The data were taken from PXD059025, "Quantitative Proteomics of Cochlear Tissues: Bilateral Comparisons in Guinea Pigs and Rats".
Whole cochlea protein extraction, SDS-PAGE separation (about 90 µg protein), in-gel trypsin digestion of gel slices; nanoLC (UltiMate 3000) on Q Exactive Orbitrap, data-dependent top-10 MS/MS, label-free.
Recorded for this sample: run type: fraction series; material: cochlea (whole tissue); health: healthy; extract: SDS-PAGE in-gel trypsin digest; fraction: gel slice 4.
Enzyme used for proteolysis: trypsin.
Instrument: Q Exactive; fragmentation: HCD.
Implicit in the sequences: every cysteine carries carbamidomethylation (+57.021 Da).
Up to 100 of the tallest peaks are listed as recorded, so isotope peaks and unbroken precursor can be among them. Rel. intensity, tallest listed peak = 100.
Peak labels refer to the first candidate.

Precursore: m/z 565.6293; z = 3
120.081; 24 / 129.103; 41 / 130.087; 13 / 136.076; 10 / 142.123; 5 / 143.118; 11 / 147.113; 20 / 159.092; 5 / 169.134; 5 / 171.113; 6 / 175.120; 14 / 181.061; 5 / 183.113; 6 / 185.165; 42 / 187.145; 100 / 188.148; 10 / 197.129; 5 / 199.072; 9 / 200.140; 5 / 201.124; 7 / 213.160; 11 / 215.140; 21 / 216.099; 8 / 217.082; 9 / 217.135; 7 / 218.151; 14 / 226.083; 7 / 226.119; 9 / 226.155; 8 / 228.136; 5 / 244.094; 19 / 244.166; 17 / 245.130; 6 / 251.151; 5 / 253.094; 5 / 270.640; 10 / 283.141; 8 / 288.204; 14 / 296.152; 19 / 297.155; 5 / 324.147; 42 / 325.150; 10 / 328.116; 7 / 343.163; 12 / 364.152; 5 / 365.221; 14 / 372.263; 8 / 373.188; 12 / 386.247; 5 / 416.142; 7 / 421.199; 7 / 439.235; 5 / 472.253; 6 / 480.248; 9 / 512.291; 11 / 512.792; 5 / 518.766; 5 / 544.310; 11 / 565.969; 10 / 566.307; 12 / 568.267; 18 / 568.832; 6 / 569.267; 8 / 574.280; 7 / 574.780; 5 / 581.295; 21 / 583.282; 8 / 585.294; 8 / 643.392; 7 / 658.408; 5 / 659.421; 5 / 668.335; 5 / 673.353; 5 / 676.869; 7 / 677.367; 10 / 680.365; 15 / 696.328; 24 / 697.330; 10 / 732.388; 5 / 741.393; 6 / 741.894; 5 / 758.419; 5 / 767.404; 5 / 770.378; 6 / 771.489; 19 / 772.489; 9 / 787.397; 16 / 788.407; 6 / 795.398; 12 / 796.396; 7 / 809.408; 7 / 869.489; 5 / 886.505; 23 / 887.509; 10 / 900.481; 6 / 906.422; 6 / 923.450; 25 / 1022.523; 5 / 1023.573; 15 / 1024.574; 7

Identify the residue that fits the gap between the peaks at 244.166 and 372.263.
Observed difference: 128.097. Matching residue: lysine (K). Residue mass: 128.095.

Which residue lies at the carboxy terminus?
That is lysine (K).

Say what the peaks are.
147.113: y1 +K; 244.166: y2 +P; 372.263: y3 +K; 544.310: y5 +GD; 673.353: y6 +E; 787.397: y7 +N; 900.481: y8 +I; 324.147: b2 +HW; 421.199: b3 +P; 568.267: b4 +F; 696.328: b5 +Q; 795.398: b6 +V; 1022.523: b8 +IN; 129.103: y1-18; 130.087: y1-17; 226.155: y2-18; 677.367: y12-18(2+); 296.152: a2; 668.335: a5; 767.404: a6; 373.188: PFQ internal; 416.142: NEGD internal; 472.253: PFQV internal; 120.081: imm. F; 159.092: imm. W; 297.155: a2 isotope; 325.150: b2 isotope; 569.267: b4 isotope; 697.330: b5 isotope; 788.407: y7 isotope; 796.396: b6 isotope

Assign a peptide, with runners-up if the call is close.
HWPFQVINEGDKPK (near certain)

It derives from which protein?
Heat shock protein family A (Hsp70) member 1B (LOC100729464, H0WBX1, Cavia porcellus), residues 89 to 102.

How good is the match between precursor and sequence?
Error in ppm: +5.0 (calculated m/z 565.6265).

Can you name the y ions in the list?
y1, y2, y3, y5, y6, y7 and y8.

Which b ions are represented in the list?
b2, b3, b4, b5, b6 and b8.